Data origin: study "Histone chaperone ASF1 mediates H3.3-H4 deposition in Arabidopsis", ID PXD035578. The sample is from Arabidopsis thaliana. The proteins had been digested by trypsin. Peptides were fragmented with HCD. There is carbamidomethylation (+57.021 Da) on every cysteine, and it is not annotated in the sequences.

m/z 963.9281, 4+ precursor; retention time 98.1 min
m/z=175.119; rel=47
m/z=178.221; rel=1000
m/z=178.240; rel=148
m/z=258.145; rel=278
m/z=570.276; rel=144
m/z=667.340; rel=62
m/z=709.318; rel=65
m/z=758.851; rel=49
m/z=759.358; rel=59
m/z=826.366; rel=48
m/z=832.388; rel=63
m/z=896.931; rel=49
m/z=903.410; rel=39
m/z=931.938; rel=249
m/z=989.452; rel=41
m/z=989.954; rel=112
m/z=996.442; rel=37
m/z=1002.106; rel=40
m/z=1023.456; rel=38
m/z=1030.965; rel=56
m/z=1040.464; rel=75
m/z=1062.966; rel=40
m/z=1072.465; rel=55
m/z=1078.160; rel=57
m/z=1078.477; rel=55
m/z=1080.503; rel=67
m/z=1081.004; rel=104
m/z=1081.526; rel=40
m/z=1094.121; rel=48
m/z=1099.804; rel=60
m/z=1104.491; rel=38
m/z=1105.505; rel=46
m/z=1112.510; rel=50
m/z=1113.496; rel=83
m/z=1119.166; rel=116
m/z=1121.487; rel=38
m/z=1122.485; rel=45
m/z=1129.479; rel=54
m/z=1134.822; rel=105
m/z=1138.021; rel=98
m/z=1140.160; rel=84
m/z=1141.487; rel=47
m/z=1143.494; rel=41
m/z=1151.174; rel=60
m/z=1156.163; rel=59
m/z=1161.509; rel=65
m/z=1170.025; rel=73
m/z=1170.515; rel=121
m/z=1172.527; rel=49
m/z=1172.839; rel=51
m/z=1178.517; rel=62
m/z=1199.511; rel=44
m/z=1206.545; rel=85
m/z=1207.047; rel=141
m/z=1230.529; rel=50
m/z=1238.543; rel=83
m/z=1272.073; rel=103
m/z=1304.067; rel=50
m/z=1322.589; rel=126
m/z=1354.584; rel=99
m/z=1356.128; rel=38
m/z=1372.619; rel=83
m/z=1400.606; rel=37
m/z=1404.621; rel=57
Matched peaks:
* 258.145 = b3
* 931.938 = y15++
* 570.276 = y9++
* 1207.047 = y20-CH4SO++ isotope
* 1322.589 = y22-CH4SO++
* 1134.822 = b30+++
* 1081.004 = y18-CH4SO++ isotope
* 1272.073 = y21-CH4SO++
* 1354.584 = y22++
* 1138.021 = y19-CH4SO++
* 1206.545 = y20-CH4SO++
* 1238.543 = y20++
* 1170.025 = y19++
* 1080.503 = y18-CH4SO++
* 1161.509 = y29+++
* 709.318 = y11++
* 832.388 = y13++
* 667.340 = y5
* 759.358 = y12++ isotope
* 1030.965 = y17-CH4SO++
* 1112.510 = y18++
* 1304.067 = y21++
* 758.851 = y12++
* 175.119 = y1
* 989.452 = y16++
* 1081.526 = b11-CH4SO
* 1062.966 = y17++
* 903.410 = y22+++
* 1023.456 = y25+++
* 1400.606 = y11-NH3
Best hit: SGILGENNNM(ox)VTMHDVM(ox)DAQFVYDNSRDESYLR
Match probability: 0.98
Chemical formula: C160H246N46O59S3
Calculated monoisotopic mass: 3851.6825 Da
Error: +0.2 ppm
Share of listed intensity explained: 46%
Cleavages seen: 18 of 32
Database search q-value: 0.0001
Neutral mass: 3851.683 Da
Residues whose order the peaks leave open: S1-I3, G5-N8, N9-V11, A19-Q20, Y23-D24, N25-D28, E29-S30, Y31-L32